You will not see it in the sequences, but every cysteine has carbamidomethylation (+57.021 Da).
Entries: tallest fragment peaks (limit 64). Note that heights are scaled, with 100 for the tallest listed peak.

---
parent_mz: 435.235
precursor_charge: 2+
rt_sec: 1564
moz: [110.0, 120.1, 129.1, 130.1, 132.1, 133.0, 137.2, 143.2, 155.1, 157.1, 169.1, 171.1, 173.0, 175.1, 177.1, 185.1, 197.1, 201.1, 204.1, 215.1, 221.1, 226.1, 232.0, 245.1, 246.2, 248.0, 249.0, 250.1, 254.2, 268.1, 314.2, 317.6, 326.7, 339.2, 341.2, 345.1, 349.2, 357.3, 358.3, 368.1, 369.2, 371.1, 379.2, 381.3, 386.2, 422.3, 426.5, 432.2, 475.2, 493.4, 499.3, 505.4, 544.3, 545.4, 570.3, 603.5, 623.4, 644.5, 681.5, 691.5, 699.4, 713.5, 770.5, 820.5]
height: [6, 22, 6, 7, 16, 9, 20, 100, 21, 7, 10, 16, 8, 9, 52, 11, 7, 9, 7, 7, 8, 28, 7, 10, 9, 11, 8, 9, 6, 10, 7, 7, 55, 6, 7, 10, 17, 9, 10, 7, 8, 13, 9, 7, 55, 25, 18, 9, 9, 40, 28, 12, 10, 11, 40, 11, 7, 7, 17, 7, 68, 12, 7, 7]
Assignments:
ion	m/z
y(1) +K[Label:13C(6)15N(2)]	155.1
y(2) +A	226.1
y(3) +C	386.2
y(4) +I	499.3
y(4)^2	250.1
y(5) +A	570.3
y(6) +E	699.4
b(2) +GL	171.1
b(4) +EA	371.1
y(1)-18	137.2
y(3)-18	368.1
y(3)-17	369.2
y(6)-18^2	341.2
a(2)	143.2
precursor-18^2	426.5
Candidate: GLEAICAK[Label:13C(6)15N(2)] (prob. 0.99)
Modified residues: a heavy SILAC label on K8
Elemental formula: C30[13C]6H64N8[15N]2O12S
Theoretical neutral mass: 868.4568 Da
Share of listed intensity explained: 43%
Protein: Delta(24)-sterol reductase (DHCR24, Q15392)
Organism: Homo sapiens
Residues the ladder does not order: G1-L2

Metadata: Species sampled: Homo sapiens. The proteins underwent trypsin digestion. Spectra were acquired by HCD fragmentation; the instrument was Orbitrap Ascend. MS2 resolution: low (0.5 m/z tolerance).